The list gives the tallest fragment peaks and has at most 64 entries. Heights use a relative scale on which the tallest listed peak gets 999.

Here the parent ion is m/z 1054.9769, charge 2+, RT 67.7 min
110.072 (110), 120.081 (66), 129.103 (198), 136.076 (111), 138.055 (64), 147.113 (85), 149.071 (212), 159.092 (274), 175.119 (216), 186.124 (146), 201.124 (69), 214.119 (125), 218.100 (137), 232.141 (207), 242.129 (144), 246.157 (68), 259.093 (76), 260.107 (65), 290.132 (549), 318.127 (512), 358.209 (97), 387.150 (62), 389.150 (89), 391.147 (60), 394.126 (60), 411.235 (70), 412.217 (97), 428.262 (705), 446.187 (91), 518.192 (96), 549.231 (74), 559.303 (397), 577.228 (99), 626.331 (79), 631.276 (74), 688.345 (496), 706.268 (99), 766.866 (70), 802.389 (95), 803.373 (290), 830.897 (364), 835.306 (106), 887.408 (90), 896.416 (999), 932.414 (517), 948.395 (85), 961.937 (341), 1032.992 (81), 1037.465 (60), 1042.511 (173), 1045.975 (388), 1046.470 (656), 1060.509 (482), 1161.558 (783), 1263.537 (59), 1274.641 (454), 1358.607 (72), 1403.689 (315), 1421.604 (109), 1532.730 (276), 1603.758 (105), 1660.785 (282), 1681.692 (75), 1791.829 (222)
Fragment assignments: 175.119: y1 +R; 232.141: y2 +G; 428.262: y4 +PV; 559.303: y5 +M; 688.345: y6 +E; 803.373: y7 +D; 932.414: y8 +E; 1060.509: y9 +K; 1161.558: y10 +T; 1274.641: y11 +L; 1403.689: y12 +E; 1532.730: y13 +E; 766.866: y13^2; 1603.758: y14 +A; 802.389: y14^2; 1660.785: y15 +G; 830.897: y15^2; 1791.829: y16 +M; 896.416: y16^2; 961.937: y17^2 +M; 318.127: b2 +WM; 577.228: b5 +MGA; 706.268: b6 +E; 835.306: b7 +E; 948.395: b8 +L; 1421.604: b12; 1681.692: b14 +EM; 411.235: y4-NH3; 887.408: y16-H2O^2; 290.132: a2; 549.231: a5; 1045.975: precursor-H2O^2; 1046.470: precursor-NH3^2; 259.093: EE internal; 260.107: MGA internal; 387.150: GAEE internal; 389.150: MGAE internal; 391.147: MMGA internal; 159.092: immonium W
Hits:
- WMMGAEELTKEDEMPVGR	99%
PTMs: none | Formula: C89H141N23O30S3 | Precursor error: +0.7 ppm | Explained intensity: 81% | Cleavages seen: 16 of 17 | Protein match: Receptor-type tyrosine-protein phosphatase F (PTPRF, P10586) | Residues: 265-282 | Stretches of unproven order: P15-V16

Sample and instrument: The analysed material came from Homo sapiens. Experimental condition: material: bladder tissue; method: LC-MS/MS, Q Exactive HF. The digest was prepared with trypsin. Ions fragmented via HCD.